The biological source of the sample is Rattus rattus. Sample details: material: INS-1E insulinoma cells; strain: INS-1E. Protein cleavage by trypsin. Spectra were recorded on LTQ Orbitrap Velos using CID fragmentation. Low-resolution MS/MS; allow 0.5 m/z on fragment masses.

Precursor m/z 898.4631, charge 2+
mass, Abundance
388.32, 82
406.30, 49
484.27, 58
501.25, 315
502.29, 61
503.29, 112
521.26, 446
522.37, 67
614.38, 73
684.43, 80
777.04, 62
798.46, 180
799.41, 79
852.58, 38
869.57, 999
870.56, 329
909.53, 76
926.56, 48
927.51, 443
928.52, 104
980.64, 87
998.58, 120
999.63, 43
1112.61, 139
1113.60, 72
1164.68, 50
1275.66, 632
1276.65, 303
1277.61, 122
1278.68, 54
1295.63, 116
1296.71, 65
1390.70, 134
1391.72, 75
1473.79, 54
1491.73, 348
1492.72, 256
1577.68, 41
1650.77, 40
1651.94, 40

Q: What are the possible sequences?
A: (itraq8)-TDYNEPGTIPSAAR
Est. probability: 0.90

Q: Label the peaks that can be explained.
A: 501.25: y5+; 614.38: y6+; 869.57: y9+; 998.58: y10+; 1112.61: y11+; 1275.66: y12+; 1390.70: y13+; 406.30: b1+; 521.26: b2+; 684.43: b3+; 798.46: b4+; 927.51: b5+; 1295.63: b9+; 484.27: y5-NH3+; 852.58: y9-NH3+; 980.64: y10-H2O+; 503.29: b2-H2O+; 909.53: b5-H2O+; 1164.68: b8-H2O+; 502.29: y5+ iso1; 522.37: b2+ iso1; 799.41: b4+ iso1; 870.56: y9+ iso1; 928.52: b5+ iso1; 999.63: y10+ iso1; 1113.60: y11+ iso1; 1276.65: y12+ iso1; 1296.71: b9+ iso1; 1391.72: y13+ iso1

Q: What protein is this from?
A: Spen family transcriptional repressor (Spen, F1M816, Rattus norvegicus), residues 189 to 202.

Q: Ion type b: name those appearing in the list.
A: b1, b2, b3, b4, b5 and b9.

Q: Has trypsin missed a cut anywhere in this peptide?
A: None present.

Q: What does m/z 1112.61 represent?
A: At m/z 1112.61: y11+, corresponding to the last 11 residues (NEPGTIPSAAR), charge 1+.